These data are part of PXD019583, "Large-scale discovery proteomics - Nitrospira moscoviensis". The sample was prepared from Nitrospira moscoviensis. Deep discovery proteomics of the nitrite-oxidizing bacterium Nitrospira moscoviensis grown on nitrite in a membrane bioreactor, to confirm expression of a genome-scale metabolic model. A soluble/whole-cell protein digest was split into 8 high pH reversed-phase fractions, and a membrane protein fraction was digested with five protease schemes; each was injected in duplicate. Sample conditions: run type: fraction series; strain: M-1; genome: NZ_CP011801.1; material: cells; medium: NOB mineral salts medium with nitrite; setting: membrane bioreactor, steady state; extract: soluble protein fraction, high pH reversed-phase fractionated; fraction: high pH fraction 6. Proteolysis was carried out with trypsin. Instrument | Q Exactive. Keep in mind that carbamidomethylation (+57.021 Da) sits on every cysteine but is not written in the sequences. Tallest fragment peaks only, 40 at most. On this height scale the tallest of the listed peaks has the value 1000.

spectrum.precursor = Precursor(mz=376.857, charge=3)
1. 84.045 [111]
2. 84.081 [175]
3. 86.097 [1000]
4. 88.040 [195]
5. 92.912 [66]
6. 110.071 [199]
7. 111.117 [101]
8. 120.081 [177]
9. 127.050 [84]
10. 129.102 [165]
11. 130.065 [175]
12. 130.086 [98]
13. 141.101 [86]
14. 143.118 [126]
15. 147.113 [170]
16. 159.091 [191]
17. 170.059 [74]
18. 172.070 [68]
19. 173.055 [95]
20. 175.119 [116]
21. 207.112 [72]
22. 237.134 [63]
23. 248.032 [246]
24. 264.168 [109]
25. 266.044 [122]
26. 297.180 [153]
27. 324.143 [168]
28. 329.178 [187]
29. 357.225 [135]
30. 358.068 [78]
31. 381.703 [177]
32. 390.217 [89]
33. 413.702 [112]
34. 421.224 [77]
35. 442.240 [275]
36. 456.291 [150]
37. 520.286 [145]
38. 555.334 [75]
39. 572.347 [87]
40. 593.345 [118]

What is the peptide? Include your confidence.
DGIWHVVM[Oxidation]R
How sure: 0.98

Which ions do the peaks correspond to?
86.097 (immonium L/I), 110.071 (immonium H), 88.040 (a1+), 159.091 (immonium W), 329.178 (y5++), 297.180 (y5-CH4SO++), 456.291 (y4-CH4SO+), 520.286 (y4+), 357.225 (y3-CH4SO+), 175.119 (y1+), 413.702 (y6-NH3++), 173.055 (b2+), 421.224 (y3+)

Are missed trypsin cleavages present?
No missed sites.